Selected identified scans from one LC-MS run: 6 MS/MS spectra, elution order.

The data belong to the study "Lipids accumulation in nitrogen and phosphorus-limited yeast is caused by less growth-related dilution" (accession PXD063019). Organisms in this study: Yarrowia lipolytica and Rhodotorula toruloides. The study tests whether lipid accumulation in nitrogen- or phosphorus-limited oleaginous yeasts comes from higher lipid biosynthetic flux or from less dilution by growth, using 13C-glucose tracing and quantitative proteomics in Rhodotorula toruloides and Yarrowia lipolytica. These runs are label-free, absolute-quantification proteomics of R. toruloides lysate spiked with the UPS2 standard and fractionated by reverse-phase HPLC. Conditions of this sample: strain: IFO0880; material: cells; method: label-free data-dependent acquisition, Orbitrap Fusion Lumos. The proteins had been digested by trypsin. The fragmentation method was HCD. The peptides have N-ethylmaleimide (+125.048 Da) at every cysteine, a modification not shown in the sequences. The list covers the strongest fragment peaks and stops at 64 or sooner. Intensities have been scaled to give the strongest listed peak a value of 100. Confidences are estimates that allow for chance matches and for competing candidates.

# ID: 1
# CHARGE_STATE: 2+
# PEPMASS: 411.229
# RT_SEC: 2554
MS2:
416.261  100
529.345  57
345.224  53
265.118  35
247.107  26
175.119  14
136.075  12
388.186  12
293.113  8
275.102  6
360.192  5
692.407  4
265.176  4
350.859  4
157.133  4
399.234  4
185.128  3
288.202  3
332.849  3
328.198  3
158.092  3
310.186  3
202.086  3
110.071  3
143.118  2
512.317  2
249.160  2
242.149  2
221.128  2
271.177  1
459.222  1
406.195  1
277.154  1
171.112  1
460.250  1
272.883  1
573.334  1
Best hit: EYLAGLR (confidence 99%)
Annotation:
ion	m/z
imm(Y)	136.075
internal GL-CO	143.118
internal LA-CO	157.133
y1-NH3	158.092
internal GL	171.112
y1	175.119
internal LA	185.128
internal LAG	242.149
internal YL-CO	249.160
a2	265.118
y5^2	265.176
y2-NH3	271.177
b2-H2O	275.102
internal YL	277.154
y2	288.202
b2	293.113
y3-NH3	328.198
y3	345.224
b3-H2O	388.186
y4-NH3	399.234
b3	406.195
y4	416.261
b4-H2O	459.222
y5-NH3	512.317
y5	529.345
y6	692.407

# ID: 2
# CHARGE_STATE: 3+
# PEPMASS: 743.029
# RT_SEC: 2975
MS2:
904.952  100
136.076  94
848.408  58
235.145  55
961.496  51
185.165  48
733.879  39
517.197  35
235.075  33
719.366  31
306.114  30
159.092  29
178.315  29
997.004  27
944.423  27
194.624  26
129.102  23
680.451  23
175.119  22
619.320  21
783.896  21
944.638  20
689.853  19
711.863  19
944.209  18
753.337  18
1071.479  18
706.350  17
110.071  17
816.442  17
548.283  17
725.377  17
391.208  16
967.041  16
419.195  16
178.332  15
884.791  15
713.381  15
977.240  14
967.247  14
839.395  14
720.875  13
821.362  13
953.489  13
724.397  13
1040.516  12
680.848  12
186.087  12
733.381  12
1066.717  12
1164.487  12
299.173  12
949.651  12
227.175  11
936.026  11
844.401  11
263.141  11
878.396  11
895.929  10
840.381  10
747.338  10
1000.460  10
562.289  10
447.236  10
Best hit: M[Oxidation]SAILEEGQGLEHGAAGATVNR (confidence 90%)
Annotation:
ion	m/z
imm(H)	110.071
y1	175.119
b2	235.075
internal QGL	299.173
b3	306.114
b4	419.195
y15^2	719.366
y16^2	783.896
y9	816.442
y17-H2O^2	839.395
y17^2	848.408
y18-H2O^2	895.929
y18^2	904.952
y10	953.489
y19^2	961.496
y20^2	997.004
y21^2	1040.516

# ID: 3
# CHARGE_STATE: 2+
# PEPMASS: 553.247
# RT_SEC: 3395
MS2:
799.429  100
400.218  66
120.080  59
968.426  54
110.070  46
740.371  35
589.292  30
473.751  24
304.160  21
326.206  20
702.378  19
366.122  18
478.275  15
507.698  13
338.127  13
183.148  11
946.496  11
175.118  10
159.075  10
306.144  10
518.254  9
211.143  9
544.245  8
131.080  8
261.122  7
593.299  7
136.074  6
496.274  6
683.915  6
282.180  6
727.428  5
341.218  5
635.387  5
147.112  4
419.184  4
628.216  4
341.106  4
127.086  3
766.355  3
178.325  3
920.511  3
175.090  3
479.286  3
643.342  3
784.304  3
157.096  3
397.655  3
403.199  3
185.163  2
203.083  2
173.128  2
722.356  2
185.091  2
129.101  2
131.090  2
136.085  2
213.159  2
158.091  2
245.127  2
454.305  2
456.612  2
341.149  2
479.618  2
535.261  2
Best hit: HCFDGVFR (confidence 99%)
Annotation:
ion	m/z
imm(H)	110.070
imm(F)	120.080
y1-NH3	158.091
y1	175.118
a2	338.127
b2	366.122
y4	478.275
parent-H2O^2	544.245
y5	593.299
b4	628.216
y6-H2O	722.356
y6	740.371
b6	784.304
y7	968.426

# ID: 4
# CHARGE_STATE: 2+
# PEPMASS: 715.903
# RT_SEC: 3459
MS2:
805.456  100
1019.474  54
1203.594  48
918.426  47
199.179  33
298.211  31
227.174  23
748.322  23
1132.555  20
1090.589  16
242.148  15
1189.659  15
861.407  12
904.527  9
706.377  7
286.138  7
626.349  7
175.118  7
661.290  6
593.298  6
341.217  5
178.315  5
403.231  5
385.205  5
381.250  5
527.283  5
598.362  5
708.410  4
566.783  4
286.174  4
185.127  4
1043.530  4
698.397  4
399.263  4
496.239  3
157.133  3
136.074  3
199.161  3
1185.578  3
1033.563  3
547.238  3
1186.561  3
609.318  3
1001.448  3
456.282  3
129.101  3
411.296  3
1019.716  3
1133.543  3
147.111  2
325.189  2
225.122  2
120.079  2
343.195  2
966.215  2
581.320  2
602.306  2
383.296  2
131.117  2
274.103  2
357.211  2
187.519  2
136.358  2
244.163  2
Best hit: LQVGEVPPPPIER (confidence 99%)
Annotation:
ion	m/z
y1	175.118
b2-NH3	225.122
b2	242.148
internal VGE	286.138
b3	341.217
internal VGEV	385.205
y7^2	403.231
b5	527.283
b6-NH3	609.318
b6	626.349
b7-NH3	706.377
y6	708.410
y7	805.456
y8	904.527
y9	1033.563
y10	1090.589
y11	1189.659

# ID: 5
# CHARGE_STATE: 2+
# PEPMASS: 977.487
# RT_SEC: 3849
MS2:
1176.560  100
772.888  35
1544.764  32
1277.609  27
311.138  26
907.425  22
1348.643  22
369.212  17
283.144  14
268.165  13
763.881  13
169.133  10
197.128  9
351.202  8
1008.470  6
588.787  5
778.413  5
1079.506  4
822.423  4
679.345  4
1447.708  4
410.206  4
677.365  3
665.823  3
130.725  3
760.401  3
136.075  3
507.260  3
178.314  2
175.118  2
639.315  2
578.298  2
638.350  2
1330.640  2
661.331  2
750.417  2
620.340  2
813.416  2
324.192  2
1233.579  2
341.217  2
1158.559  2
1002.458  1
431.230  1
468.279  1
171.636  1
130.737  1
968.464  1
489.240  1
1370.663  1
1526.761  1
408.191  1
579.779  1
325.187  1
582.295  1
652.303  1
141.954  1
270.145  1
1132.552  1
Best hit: YFVPVATPATPSAYAQDR (confidence 99%)
Annotation:
ion	m/z
imm(Y)	136.075
internal VP-CO	169.133
y1	175.118
internal VP	197.128
internal PVA	268.165
internal ATP	270.145
a2	283.144
b2	311.138
internal PVAT	369.212
b3	410.206
y4	489.240
b4	507.260
y11-H2O^2	579.779
y11^2	588.787
y12^2	639.315
y5	652.303
y13-H2O^2	665.823
b6	677.365
a7	750.417
b7-H2O	760.401
y15-H2O^2	763.881
y15^2	772.888
b7	778.413
y16-H2O^2	813.416
y16^2	822.423
y8	907.425
y9	1008.470
y10	1079.506
y11-H2O	1158.559
y11	1176.560
y12	1277.609
y13-H2O	1330.640
y13	1348.643
y14	1447.708
y15-H2O	1526.761
y15	1544.764

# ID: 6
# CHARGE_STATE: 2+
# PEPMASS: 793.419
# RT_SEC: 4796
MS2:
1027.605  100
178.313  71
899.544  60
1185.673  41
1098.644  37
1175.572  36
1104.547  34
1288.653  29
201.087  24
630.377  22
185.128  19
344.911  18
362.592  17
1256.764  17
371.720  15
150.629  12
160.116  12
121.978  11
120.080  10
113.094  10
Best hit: EAEASAGAGVIGLVWR (confidence 90%)
Annotation:
ion	m/z
b2	201.087
y5	630.377
y8	899.544
y10	1027.605
y11	1098.644
y12	1185.673